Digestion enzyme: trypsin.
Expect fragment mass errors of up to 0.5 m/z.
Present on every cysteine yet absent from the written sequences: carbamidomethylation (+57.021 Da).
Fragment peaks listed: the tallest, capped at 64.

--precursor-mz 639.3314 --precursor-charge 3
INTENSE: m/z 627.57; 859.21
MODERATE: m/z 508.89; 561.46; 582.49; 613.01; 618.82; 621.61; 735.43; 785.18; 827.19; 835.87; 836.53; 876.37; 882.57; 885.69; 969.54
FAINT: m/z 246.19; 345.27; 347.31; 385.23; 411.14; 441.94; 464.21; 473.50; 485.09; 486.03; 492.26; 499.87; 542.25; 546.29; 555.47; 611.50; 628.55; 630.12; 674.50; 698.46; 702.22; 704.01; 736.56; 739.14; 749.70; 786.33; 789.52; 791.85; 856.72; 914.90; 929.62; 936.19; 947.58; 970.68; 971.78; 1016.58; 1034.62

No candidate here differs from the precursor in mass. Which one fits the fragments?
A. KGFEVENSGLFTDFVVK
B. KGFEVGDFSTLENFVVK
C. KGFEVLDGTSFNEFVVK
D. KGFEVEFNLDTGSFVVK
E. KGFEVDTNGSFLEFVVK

C
b and y ion matches: 8 for A, 9 for B, 17 for C, 7 for D and 9 for E.

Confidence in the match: very high, 99%
Fragment ions:
- 246.19: y2
- 345.27: y3
- 508.89: b10-H2O++
- 561.46: b5
- 621.61: y5 or y11++
- 674.50: b6
- 735.43: y6
- 736.56: y6 M+1
- 789.52: b7
- 882.57: y7
- 885.69: b16++ or y16-H2O++
- 947.58: b9
- 969.54: y8
- 970.68: y8 M+1
- 1016.58: b10-H2O
- 1034.62: b10